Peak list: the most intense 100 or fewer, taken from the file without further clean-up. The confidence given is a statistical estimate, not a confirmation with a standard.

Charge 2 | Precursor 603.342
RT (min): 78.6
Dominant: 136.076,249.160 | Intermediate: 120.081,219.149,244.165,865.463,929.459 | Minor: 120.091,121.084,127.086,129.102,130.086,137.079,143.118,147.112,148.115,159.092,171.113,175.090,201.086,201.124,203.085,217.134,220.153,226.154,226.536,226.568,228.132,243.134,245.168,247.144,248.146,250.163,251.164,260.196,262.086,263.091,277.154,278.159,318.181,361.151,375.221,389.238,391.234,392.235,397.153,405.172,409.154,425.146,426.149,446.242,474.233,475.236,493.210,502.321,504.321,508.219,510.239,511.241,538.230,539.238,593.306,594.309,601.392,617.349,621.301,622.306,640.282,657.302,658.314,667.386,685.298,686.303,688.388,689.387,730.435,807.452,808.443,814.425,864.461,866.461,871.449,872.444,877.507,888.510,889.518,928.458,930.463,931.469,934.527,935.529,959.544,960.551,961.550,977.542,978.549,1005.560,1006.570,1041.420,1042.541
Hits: {"FVASIAELVEK": "very high, 99%"}
Modifications: none | Chemical formula: C56H92N12O17 | Matched intensity: 16% | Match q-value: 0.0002 | Protein: Carbohydrate ABC transporter substrate-binding protein, CUT1 family (Ferpe_0447, H9UAP4) | Neutral mass: 1204.669 Da
What each peak is: 120.081 = imm. F | 121.084 = imm. F iso1 | 129.102 = y1-H2O | 130.086 = y1-NH3 | 147.112 = y1 | 148.115 = y1 iso1 | 219.149 = a2 | 220.153 = a2 iso1 | 247.144 = b2 | 248.146 = b2 iso1 | 318.181 = b3 | 375.221 = y3 | 617.349 = y5 | 688.388 = y6 | 689.387 = y6 iso1 | 888.510 = y8 | 889.518 = y8 iso1 | 959.544 = y9 | 960.551 = y9 iso1 | 961.550 = y9 iso2
Apparently also in the isolation window: YLGGM(ox)YIFPK, 2+, precursor 602.81. Ions: 244.165 = y2 | 277.154 = b2 | 391.234 = y3 | 504.321 = y4 | 538.230 = b5 | 928.458 = y8

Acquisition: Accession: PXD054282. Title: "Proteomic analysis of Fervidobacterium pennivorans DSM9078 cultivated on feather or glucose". In terms of species, the sample is from Fervidobacterium pennivorans DSM 9078. The sample: strain: DSM 9078; genome: CP003260. The sample was digested using trypsin. Run on Orbitrap Exploris 480.